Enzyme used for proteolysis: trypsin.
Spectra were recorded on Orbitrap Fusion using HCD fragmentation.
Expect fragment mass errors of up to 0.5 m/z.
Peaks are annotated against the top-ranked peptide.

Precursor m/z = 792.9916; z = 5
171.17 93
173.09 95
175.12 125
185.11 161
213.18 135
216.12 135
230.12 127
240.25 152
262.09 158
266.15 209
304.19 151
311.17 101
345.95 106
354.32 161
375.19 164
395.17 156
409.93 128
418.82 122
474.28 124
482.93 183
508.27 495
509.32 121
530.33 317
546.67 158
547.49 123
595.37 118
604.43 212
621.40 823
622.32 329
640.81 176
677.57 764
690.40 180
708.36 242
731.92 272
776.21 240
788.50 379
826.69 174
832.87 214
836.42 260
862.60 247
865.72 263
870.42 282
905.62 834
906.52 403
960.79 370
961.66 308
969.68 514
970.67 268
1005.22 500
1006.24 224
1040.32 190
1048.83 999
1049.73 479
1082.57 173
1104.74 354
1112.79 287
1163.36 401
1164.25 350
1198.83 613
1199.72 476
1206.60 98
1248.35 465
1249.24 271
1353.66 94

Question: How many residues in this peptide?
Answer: It has 34 residues.

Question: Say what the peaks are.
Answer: 175.12 y1, 266.15 b2, 304.19 y2, 311.17 b5^2, 395.17 b3, 418.82 b7^2, 482.93 b8^2, 508.27 b4, 509.32 b4 M+1, 530.33 y4, 621.40 b5, 622.32 b5 M+1, 677.57 b11^2, 690.40 b6-H2O, 708.36 b6, 731.92 y12^2, 788.50 y13^2, 836.42 b7, 870.42 y23^3, 905.62 y15^2, 960.79 b25^3, 969.68 y16^2, 1005.22 y17^2, 1048.83 y18^2, 1082.57 y9, 1112.79 y19^2, 1163.36 y20^2, 1198.83 y21^2, 1206.60 b10, 1248.35 y22^2, 1353.66 b11

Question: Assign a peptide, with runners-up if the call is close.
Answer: HQELLSQQQNFIVATQSAQSFLDQHSHNLTPEER (confidence 99%)

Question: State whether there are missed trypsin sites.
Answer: Zero.

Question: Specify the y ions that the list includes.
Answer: y1, y2, y4, y9, y12, y13, y15, y16, y17, y18, y19, y20, y21, y22 and y23.